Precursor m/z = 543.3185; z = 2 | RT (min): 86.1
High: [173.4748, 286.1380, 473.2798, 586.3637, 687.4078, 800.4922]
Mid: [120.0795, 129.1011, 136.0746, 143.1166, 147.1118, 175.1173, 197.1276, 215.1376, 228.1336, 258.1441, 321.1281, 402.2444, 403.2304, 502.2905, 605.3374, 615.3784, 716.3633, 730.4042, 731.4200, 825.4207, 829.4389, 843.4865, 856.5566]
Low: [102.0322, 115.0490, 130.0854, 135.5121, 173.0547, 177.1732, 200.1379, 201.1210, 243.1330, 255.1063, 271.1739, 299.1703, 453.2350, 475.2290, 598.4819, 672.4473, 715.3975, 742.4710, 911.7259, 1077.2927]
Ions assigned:
mz,ion
175.1173,y1
402.2444,y4
473.2798,y5
586.3637,y6
687.4078,y7
800.4922,y8
173.0547,b2
286.1380,b3
258.1441,a3
228.1336,internal-GLG
299.1703,internal-AGLG
Sequence: DGILTLAGLGR
Certainty: confident, 99%
Elemental formula: C47H84N14O15
Calculated monoisotopic mass: 1084.6241 Da
Precursor error: -1.5 ppm
Share of listed intensity explained: 41%
Backbone bonds with an ion: 7 of 10
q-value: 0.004
Species: Labeo rohita
Neutral mass: 1084.622 Da

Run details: Source species: Labeo rohita. Sample details: material: intestine tissue; treatment: vehicle (PBS injection); time: 48 hours post infection. The digest was prepared with trypsin. Tandem mass spectra were obtained on Orbitrap Fusion by means of HCD fragmentation.